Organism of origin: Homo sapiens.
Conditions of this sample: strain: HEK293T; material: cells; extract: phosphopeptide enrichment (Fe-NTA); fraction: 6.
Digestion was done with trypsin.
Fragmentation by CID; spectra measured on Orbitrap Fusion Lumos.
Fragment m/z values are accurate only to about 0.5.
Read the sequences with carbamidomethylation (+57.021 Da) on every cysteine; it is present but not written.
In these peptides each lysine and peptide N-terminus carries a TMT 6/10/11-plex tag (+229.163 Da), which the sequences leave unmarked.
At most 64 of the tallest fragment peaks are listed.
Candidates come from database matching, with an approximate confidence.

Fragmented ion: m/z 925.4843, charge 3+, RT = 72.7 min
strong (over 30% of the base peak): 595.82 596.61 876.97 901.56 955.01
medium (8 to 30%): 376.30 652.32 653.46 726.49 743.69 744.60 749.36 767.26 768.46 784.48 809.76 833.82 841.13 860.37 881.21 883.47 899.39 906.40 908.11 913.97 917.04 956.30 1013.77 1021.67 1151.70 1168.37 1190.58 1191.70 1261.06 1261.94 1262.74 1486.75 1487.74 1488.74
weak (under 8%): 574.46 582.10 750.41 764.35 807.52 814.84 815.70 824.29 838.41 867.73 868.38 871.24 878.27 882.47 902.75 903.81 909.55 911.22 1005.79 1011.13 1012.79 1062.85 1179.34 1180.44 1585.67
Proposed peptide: LSSASTGKPPLS[Phospho]VEDDFEK
How sure: confident
Other candidates: n/a
Elemental formula: C111[13C]12H200N24[15N]3O42P
Theoretical neutral mass: 2773.4395 Da
Precursor error: -3.1 ppm
Intensity explained: 18%
Bonds covered: 5 of 18
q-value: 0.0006
Precursor neutral mass: 2773.431 Da
Peak labels: 376.30 = y1 | 595.82 = b8²⁺ | 652.32 = y3 | 744.60 = y10²⁺ | 749.36 = b11²⁺ or y4-H2O | 767.26 = y4 | 833.82 = b13-H3PO4²⁺ | 1190.58 = b8 | 1486.75 = y11-H3PO4 | 1487.74 = y10 | 1488.74 = y10+i